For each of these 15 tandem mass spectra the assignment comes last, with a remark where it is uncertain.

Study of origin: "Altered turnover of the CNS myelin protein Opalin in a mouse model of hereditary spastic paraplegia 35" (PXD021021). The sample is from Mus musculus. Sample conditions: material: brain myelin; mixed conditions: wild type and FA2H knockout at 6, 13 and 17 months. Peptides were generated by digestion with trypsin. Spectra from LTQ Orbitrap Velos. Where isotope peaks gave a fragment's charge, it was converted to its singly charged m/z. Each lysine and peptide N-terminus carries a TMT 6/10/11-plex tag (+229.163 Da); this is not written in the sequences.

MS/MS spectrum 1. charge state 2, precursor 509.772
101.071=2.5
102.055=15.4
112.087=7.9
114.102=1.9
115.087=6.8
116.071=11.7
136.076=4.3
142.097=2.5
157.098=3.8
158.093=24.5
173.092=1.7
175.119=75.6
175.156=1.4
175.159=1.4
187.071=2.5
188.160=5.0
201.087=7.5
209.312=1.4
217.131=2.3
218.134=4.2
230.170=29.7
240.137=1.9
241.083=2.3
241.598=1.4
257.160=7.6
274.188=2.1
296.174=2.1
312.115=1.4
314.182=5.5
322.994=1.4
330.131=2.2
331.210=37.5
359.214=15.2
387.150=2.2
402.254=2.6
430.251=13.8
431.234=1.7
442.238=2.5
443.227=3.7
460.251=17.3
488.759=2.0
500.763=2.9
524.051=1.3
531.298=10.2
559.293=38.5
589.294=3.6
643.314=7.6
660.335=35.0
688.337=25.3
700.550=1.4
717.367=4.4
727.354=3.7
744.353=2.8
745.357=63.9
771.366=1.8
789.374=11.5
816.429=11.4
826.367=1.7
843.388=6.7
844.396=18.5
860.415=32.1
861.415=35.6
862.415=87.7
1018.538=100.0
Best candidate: EAEEGVR (prob. 90%)
Elemental formula: C39[13C]4H72N11[15N]O16
Monoisotopic mass: 1017.5294 Da
Intensity explained: 67%
Ions assigned: 102.06 immonium E, 112.09 immonium R-17, 157.10 internal GV, 158.09 y1-17, 173.09 internal AE-28, 175.12 y1, 187.07 internal EG, 201.09 internal AE, 230.17 intact tag, 257.16 y2-17, 274.19 y2, 314.18 y3-17, 330.13 internal AEE, 331.21 y3, 359.21 b1, 387.15 internal AEEG, 402.25 a2, 430.25 b2, 442.24 y4-18, 443.23 y4-17, 460.25 y4, 500.76 precursor-18^2+, 531.30 a3, 559.29 b3, 589.29 y5, 660.34 y6, 688.34 b4, 717.37 a5, 727.35 b5-18, 745.36 b5, 1018.54 precursor

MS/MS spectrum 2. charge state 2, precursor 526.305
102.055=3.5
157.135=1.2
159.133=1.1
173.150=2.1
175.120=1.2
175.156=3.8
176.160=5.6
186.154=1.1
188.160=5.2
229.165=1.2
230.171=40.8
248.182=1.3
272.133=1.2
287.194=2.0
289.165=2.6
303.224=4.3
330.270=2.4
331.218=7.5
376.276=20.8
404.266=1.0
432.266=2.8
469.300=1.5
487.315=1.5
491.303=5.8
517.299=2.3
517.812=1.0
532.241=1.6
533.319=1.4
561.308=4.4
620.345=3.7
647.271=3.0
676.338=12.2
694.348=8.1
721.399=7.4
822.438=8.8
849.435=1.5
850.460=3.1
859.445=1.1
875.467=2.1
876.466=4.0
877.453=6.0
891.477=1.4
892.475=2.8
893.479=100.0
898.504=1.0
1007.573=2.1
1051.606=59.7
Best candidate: TTSTTRR (prob. 75%)
Ions assigned: 175.12 y1, 230.17 intact tag, 303.22 a1, 331.22 b1, 404.27 a2, 432.27 b2, 491.30 a3, 517.30 precursor-18^2+, 533.32 y4, 620.35 b4, 721.40 b5, 1051.61 precursor

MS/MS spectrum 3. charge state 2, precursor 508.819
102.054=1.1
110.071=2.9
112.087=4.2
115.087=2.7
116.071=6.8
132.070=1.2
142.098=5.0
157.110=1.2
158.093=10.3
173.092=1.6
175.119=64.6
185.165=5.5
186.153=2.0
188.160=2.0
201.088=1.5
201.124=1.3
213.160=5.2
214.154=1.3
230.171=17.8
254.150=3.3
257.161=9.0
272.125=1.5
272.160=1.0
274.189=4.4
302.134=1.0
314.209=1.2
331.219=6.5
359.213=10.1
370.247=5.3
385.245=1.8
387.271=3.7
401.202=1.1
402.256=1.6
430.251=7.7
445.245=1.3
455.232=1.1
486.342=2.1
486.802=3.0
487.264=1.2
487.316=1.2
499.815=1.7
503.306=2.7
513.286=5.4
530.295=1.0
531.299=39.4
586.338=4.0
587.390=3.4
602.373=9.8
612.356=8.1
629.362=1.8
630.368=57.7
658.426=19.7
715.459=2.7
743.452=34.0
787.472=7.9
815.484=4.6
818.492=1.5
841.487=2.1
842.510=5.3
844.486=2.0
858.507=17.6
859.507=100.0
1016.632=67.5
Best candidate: EATVLVR (prob. 90%)
Elemental formula: C42[13C]4H82N11[15N]O13
Monoisotopic mass: 1015.6229 Da
Intensity explained: 70%
Ions assigned: 102.05 immonium E, 112.09 immonium R-17, 157.11 y1-18, 158.09 y1-17, 173.09 internal AT, 175.12 y1, 185.17 internal VL-28, 201.12 internal TV, 213.16 internal VL, 230.17 intact tag, 254.15 internal ATV-18, 257.16 y2-17, 272.16 internal ATV, 274.19 y2, 314.21 internal TVL, 331.22 a1, 359.21 b1, 370.25 y3-17, 385.25 internal ATVL, 387.27 y3, 402.26 a2, 430.25 b2, 486.34 y4, 499.82 precursor-18^2+, 503.31 a3, 513.29 b3-18, 531.30 b3, 587.39 y5, 602.37 a4, 612.36 b4-18, 630.37 b4, 658.43 y6, 715.46 a5, 743.45 b5, 1016.63 precursor

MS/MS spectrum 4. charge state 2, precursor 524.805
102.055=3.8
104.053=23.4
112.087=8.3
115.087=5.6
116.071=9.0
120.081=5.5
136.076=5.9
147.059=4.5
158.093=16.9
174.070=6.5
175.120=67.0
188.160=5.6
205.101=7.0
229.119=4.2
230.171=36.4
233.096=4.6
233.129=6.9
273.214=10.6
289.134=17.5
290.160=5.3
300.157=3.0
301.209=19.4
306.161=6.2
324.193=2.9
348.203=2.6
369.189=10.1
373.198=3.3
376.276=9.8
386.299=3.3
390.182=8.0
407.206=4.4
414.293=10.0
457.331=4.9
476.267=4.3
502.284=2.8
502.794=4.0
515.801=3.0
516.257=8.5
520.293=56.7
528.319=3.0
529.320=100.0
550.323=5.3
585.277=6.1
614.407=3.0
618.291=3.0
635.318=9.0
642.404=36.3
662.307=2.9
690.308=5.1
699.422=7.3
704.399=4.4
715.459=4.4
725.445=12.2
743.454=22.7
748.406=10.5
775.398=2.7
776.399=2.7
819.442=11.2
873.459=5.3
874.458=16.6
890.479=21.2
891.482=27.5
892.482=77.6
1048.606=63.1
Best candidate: ALDLTMR (prob. 90%)
Elemental formula: C42[13C]4H82N11[15N]O13S
Monoisotopic mass: 1047.5950 Da
Intensity explained: 65%
Ions assigned: 104.05 immonium M, 112.09 immonium R-17, 158.09 y1-17, 175.12 y1, 205.10 internal TM-28, 229.12 internal LD, 230.17 intact tag, 233.10 internal TM, 273.21 a1, 289.13 y2-17, 301.21 b1, 306.16 y2, 386.30 a2, 390.18 y3-17, 407.21 y3, 414.29 b2, 502.28 y4-18, 515.80 precursor-18^2+, 520.29 y4, 529.32 b3, 614.41 a4, 618.29 y5-17, 635.32 y5, 642.40 b4, 715.46 a5, 725.45 b5-18, 743.45 b5, 748.41 y6, 1048.61 precursor

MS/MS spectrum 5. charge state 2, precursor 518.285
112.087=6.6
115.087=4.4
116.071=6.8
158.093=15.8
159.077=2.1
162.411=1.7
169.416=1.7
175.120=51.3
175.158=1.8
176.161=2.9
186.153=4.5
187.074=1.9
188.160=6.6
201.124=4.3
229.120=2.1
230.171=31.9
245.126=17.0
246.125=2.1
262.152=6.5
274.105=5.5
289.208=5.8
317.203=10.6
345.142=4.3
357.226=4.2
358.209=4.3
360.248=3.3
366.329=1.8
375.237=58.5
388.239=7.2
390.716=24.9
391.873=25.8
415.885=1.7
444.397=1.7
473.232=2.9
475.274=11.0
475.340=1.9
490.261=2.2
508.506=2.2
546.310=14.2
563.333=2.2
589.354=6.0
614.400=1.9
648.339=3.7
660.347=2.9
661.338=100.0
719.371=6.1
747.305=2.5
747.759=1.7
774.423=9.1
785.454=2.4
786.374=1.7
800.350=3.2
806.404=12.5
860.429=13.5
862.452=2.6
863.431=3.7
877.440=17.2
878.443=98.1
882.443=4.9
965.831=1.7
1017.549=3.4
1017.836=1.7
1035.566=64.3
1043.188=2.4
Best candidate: SASADLSR (prob. 95%)
Elemental formula: C39[13C]4H75N12[15N]O16
Monoisotopic mass: 1034.5559 Da
Intensity explained: 62%
Ions assigned: 112.09 immonium R-17, 158.09 y1-17, 159.08 internal AS, 175.12 y1, 201.12 internal LS, 229.12 internal DL, 230.17 intact tag, 245.13 y2-17, 262.15 y2, 274.11 internal SAD, 289.21 a1, 317.20 b1, 345.14 internal ASAD, 357.23 y3-18, 358.21 y3-17, 360.25 a2, 375.24 y3, 388.24 b2, 473.23 y4-17, 475.27 b3, 490.26 y4, 546.31 b4, 648.34 y6, 661.34 b5, 719.37 y7, 774.42 b6, 1035.57 precursor

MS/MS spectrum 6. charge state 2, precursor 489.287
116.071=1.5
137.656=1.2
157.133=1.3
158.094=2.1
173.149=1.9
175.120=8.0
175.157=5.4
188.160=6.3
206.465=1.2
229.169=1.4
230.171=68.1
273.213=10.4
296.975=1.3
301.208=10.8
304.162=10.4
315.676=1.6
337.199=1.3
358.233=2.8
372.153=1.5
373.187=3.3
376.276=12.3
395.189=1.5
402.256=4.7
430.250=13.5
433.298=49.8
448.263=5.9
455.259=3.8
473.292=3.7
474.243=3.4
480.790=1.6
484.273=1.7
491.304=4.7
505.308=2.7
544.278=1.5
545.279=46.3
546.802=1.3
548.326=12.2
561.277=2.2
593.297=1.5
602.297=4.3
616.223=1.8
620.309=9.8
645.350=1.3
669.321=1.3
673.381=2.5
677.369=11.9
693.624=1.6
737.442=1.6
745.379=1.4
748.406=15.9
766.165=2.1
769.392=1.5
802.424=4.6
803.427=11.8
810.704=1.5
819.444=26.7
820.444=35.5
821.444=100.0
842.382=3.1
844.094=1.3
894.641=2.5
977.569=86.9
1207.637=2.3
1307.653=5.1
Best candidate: no confident match

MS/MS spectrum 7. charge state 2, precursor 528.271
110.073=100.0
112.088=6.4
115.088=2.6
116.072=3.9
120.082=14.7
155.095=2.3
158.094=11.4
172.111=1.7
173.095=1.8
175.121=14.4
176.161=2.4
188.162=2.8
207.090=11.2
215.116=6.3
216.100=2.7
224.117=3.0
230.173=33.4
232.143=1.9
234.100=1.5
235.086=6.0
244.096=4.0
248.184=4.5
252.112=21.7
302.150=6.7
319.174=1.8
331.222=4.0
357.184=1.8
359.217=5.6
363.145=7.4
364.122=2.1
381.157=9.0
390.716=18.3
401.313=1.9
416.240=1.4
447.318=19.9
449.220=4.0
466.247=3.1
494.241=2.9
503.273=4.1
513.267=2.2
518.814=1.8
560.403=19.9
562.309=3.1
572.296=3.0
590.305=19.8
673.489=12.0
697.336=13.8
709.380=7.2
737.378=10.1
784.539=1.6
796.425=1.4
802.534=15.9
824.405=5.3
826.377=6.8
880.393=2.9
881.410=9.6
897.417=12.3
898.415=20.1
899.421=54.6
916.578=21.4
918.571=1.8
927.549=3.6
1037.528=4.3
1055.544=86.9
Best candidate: EGSSFSGR (prob. 95%)
Elemental formula: C41[13C]4H71N12[15N]O16
Monoisotopic mass: 1054.5246 Da
Intensity explained: 39%
Ions assigned: 112.09 immonium R-17, 120.08 immonium F, 158.09 y1-17, 175.12 y1, 215.12 y2-17, 230.17 intact tag, 232.14 y2, 302.15 y3-17, 319.17 y3, 331.22 a1, 359.22 b1, 416.24 b2, 449.22 y4-17, 466.25 y4, 503.27 b3, 562.31 a4, 572.30 b4-18, 590.31 b4, 697.34 y7, 709.38 a5, 737.38 b5, 824.41 b6, 1055.54 precursor

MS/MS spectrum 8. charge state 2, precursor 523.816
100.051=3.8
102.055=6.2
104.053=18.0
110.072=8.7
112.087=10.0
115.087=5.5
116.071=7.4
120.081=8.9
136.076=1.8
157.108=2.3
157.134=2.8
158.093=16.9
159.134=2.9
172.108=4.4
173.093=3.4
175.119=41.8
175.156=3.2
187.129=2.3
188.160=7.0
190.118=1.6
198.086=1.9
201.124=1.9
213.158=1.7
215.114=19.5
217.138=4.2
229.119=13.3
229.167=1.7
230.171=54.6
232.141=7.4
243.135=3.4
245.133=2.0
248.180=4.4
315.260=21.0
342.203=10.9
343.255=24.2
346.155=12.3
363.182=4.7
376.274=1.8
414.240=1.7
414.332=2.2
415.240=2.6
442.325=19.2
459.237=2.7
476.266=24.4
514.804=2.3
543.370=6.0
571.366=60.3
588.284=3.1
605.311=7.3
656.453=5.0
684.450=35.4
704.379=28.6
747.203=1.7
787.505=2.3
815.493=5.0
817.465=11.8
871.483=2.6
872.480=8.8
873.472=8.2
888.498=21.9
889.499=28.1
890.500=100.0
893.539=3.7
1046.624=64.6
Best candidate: IVELMGR (prob. 90%)
Elemental formula: C43[13C]4H84N11[15N]O12S
Monoisotopic mass: 1045.6157 Da
Intensity explained: 67%
Ions assigned: 102.06 immonium E, 104.05 immonium M, 112.09 immonium R-17, 157.11 y1-18, 158.09 y1-17, 175.12 y1, 201.12 internal VE-28, 215.11 y2-17, 217.14 internal LM-28, 229.12 internal VE, 230.17 intact tag, 232.14 y2, 243.14 internal EL, 245.13 internal LM, 315.26 a1, 342.20 internal VEL, 343.26 b1, 346.16 y3-17, 363.18 y3, 414.33 a2, 442.33 b2, 459.24 y4-17, 476.27 y4, 543.37 a3, 571.37 b3, 588.28 y5-17, 605.31 y5, 656.45 a4, 684.45 b4, 704.38 y6, 815.49 b5, 1046.62 precursor

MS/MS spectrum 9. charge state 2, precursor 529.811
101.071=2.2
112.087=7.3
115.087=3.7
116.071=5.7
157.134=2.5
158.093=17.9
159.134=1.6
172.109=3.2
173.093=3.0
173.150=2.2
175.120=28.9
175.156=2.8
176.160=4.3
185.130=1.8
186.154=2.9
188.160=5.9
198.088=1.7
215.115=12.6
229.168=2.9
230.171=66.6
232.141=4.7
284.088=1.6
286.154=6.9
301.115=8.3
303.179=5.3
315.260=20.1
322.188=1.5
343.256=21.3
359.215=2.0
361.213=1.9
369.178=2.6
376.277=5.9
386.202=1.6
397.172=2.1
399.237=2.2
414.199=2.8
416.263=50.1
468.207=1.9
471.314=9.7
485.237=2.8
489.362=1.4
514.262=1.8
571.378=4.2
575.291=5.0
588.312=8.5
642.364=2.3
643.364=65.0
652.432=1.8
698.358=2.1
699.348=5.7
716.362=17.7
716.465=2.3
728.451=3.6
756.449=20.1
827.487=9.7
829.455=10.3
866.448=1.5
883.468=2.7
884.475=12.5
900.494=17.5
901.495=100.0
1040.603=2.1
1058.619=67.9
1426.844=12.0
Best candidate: IQGDLAGR (prob. 90%)
Elemental formula: C42[13C]4H80N13[15N]O14
Monoisotopic mass: 1057.6083 Da
Intensity explained: 64%
Ions assigned: 101.07 immonium Q, 112.09 immonium R-17, 157.13 internal LA-28, 158.09 y1-17, 175.12 y1, 185.13 internal LA, 215.12 y2-17, 230.17 intact tag, 232.14 y2, 286.15 y3-17, 301.12 internal QGD, 303.18 y3, 315.26 a1, 343.26 b1, 399.24 y4-17, 414.20 internal QGDL, 416.26 y4, 471.31 b2, 514.26 y5-17, 588.31 y6, 643.36 b4, 698.36 y7-18, 699.35 y7-17, 728.45 a5, 756.45 b5, 827.49 b6, 1058.62 precursor

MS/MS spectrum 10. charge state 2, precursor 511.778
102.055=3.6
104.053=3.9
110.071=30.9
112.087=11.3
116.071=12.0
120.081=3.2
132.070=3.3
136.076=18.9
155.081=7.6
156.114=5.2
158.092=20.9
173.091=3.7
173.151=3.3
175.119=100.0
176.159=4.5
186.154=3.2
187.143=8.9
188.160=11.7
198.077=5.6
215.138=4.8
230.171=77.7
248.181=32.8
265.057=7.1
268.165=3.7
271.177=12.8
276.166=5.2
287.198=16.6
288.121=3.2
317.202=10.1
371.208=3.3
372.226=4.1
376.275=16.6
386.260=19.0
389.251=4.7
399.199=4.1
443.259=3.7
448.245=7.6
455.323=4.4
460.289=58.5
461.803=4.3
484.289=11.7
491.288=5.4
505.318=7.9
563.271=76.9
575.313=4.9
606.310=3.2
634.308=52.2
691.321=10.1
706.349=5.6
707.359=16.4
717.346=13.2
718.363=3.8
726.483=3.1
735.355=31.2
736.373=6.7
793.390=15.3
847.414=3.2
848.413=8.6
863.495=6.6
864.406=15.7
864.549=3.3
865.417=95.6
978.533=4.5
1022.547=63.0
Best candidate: SMDATLR (prob. 85%)
Elemental formula: C39[13C]4H76N11[15N]O14S
Monoisotopic mass: 1021.5429 Da
Intensity explained: 57%
Ions assigned: 104.05 immonium M, 112.09 immonium R-17, 158.09 y1-17, 175.12 y1, 230.17 intact tag, 271.18 y2-17, 288.12 internal DAT, 317.20 b1, 372.23 y3-17, 389.25 y3, 443.26 y4-17, 448.25 b2, 460.29 y4, 563.27 b3, 575.31 y5, 606.31 a4, 634.31 b4, 706.35 y6, 707.36 a5, 717.35 b5-18, 735.36 b5, 1022.55 precursor

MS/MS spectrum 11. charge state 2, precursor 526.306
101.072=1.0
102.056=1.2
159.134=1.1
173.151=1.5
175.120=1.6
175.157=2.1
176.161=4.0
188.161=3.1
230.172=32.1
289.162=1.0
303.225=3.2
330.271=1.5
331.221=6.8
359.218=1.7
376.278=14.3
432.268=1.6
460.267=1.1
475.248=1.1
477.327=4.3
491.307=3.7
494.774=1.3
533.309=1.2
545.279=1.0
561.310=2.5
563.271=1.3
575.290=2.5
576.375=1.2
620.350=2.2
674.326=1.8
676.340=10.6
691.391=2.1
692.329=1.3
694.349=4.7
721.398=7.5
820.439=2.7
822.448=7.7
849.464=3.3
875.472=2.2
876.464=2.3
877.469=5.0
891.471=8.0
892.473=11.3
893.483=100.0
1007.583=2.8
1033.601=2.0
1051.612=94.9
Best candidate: TTSTTRR (prob. 80%)
Ions assigned: 175.12 y1, 230.17 intact tag, 303.23 a1, 331.22 b1, 432.27 b2, 491.31 a3, 620.35 b4, 721.40 b5, 1051.61 precursor

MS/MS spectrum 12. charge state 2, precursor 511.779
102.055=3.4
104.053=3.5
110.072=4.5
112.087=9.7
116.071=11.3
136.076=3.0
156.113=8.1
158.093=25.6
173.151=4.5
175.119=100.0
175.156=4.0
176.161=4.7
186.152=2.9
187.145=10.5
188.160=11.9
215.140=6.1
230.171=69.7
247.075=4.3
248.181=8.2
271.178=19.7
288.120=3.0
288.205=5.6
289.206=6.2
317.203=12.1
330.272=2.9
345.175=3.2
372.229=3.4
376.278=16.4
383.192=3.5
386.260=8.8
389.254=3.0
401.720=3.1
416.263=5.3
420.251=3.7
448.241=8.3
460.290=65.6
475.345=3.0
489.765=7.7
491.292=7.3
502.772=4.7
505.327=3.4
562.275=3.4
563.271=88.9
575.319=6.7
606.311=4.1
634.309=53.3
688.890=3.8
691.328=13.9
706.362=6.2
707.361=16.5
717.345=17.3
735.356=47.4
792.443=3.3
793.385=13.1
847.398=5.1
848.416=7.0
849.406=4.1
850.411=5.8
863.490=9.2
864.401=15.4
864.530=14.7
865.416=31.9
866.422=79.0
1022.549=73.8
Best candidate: SMDATLR (prob. 85%)
Elemental formula: C39[13C]4H76N11[15N]O14S
Monoisotopic mass: 1021.5429 Da
Intensity explained: 67%
Ions assigned: 104.05 immonium M, 112.09 immonium R-17, 158.09 y1-17, 175.12 y1, 187.15 internal TL-28, 215.14 internal TL, 230.17 intact tag, 247.08 internal MD, 271.18 y2-17, 288.12 internal DAT, 288.21 y2, 289.21 a1, 317.20 b1, 372.23 y3-17, 389.25 y3, 420.25 a2, 448.24 b2, 460.29 y4, 502.77 precursor-18^2+, 563.27 b3, 575.32 y5, 606.31 a4, 634.31 b4, 706.36 y6, 707.36 a5, 717.35 b5-18, 735.36 b5, 1022.55 precursor

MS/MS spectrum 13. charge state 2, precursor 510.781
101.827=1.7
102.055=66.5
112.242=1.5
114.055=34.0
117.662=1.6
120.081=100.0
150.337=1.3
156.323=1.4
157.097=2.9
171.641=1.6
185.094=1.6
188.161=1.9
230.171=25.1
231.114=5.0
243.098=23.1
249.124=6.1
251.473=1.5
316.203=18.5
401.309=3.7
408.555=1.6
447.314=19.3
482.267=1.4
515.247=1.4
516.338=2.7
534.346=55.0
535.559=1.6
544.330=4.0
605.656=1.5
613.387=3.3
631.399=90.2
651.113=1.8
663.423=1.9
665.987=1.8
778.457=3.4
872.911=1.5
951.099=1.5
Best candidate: no reliable match

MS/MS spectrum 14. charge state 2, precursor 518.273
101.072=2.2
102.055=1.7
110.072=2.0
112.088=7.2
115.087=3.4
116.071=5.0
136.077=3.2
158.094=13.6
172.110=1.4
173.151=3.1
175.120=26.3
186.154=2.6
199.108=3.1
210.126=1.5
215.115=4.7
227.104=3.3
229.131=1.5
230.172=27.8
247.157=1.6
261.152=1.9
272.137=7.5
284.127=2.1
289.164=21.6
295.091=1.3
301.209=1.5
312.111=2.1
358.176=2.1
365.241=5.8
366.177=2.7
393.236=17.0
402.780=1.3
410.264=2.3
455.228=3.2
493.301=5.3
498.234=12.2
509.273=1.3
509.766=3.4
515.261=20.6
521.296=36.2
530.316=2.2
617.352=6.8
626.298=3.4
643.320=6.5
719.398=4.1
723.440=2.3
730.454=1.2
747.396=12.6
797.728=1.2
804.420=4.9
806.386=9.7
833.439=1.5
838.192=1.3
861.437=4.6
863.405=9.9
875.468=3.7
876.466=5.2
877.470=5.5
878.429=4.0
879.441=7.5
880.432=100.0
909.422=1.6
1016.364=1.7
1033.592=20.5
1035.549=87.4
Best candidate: YQPEGGR (prob. 60%)
Ions assigned: 101.07 immonium Q, 102.06 immonium E, 112.09 immonium R-17, 136.08 immonium Y, 158.09 y1-17, 175.12 y1, 215.12 y2-17, 230.17 intact tag, 272.14 y3-17, 284.13 internal PEG, 289.16 y3, 365.24 a1, 393.24 b1, 493.30 a2, 498.23 y5-17, 509.27 precursor-18^2+, 509.77 precursor-17^2+, 515.26 y5, 521.30 b2, 626.30 y6-17, 643.32 y6, 719.40 a4, 747.40 b4, 804.42 b5, 833.44 a6, 861.44 b6, 1035.55 precursor

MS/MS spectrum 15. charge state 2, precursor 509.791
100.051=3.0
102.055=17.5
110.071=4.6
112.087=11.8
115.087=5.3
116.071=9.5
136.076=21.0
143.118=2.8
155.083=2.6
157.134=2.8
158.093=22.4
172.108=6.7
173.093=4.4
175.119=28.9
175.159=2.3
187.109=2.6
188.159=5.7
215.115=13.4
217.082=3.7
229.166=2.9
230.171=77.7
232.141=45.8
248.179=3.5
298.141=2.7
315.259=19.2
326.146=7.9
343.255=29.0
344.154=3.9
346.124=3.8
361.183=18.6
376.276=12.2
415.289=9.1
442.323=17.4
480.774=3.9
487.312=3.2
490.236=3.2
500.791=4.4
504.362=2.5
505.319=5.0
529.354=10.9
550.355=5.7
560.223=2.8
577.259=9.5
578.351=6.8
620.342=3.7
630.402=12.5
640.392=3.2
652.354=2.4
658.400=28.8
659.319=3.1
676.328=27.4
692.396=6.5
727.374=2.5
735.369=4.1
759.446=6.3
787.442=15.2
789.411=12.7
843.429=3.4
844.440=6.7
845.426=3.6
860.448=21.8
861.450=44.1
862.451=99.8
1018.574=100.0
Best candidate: IVSEEGR (prob. 80%)
Ions assigned: 102.06 immonium E, 112.09 immonium R-17, 158.09 y1-17, 175.12 y1, 215.12 y2-17, 230.17 intact tag, 232.14 y2, 315.26 a1, 343.26 b1, 344.15 y3-17, 346.12 internal SEE, 361.18 y3, 442.32 b2, 500.79 precursor-18^2+, 529.35 b3, 577.26 y5, 630.40 a4, 640.39 b4-18, 658.40 b4, 676.33 y6, 759.45 a5, 787.44 b5, 1018.57 precursor